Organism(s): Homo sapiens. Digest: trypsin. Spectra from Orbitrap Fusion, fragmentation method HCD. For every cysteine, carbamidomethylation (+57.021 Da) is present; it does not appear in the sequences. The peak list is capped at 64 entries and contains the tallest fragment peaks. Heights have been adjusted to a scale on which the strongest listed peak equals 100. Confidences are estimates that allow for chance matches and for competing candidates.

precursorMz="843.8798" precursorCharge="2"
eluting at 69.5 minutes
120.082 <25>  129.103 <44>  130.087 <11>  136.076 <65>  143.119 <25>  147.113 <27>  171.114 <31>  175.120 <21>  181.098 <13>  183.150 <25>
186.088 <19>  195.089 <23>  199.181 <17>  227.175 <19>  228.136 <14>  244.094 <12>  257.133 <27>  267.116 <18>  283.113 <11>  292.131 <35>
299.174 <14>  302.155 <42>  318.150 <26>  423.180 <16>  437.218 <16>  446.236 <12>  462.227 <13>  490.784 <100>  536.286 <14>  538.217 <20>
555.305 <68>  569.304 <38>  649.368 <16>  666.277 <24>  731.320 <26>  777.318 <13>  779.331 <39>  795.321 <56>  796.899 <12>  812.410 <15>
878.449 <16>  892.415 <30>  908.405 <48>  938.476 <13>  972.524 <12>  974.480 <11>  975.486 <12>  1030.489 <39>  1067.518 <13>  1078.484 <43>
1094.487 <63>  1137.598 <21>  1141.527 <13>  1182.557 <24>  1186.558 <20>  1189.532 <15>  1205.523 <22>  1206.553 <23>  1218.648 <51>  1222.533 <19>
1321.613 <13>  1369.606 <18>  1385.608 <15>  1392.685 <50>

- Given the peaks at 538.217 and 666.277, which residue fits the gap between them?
  The peaks are 128.060 apart, matching glutamine (Q) with residue mass 128.059.

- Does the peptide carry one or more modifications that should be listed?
  Yes, the peptide bears oxidation on M11.

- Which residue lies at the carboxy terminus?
  Residue: lysine (K).

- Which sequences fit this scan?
  GLMYQWIEQDM(ox)EK - 99%

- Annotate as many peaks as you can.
  y(1)-H2O (129.103) | y(1)-NH3 (130.087) | imm Y (136.076) | a(2) (143.119) | y(1) (147.113) | b(2) (171.114) | b(3) (302.155) | y(4) (538.217) | y(5) (666.277) | y(6)-CH4SO (731.320) | y(6)-H2O (777.318) | y(6) (795.321) | y(7) (908.405) | y(8)-CH4SO (1030.489) | y(8) (1094.487) | y(9)-NH3 (1205.523) | y(9) (1222.533) | y(10)-CH4SO (1321.613) | y(10) (1385.608)

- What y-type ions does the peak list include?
  y1, y4, y5, y6, y7, y8, y9 and y10.

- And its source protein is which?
  5'-nucleotidase domain-containing protein 2 (NT5DC2, Q9H857), residues 230 to 242.

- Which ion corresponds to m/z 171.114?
  Identity of m/z 171.114: b(2) - the first 2 residues (GL), charge 1+.